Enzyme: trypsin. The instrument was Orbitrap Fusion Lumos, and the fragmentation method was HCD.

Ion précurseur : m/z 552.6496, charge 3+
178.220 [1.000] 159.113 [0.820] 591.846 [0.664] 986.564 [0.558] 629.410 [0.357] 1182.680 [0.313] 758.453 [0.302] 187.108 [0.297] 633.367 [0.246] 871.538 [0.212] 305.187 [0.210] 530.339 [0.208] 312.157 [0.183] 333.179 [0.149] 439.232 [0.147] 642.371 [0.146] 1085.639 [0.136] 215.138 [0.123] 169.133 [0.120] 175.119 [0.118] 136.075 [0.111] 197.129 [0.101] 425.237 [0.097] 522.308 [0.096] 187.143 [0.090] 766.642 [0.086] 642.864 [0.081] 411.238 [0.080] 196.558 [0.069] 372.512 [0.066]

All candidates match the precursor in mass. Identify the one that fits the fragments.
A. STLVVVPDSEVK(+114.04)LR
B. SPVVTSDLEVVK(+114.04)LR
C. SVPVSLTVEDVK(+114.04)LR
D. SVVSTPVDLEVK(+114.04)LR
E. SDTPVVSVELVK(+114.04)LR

Option D, SVVSTPVDLEVK(+114.04)LR. How many b and y ions does each candidate match? 4 for A, 4 for B, 4 for C, 11 for D and 4 for E.

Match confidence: very high, 99%
Fragment assignments: {"159.113": "a2", "591.846": "y9^2", "986.564": "y7", "629.410": "y4", "1182.680": "y9", "758.453": "y5", "187.108": "b2", "633.367": "y10-H2O^2", "871.538": "y6", "530.339": "y3", "312.157": "int. PVD", "642.371": "y10^2", "1085.639": "y8", "169.133": "int. PV-CO", "175.119": "y1", "197.129": "int. PV", "425.237": "int. PVDL"}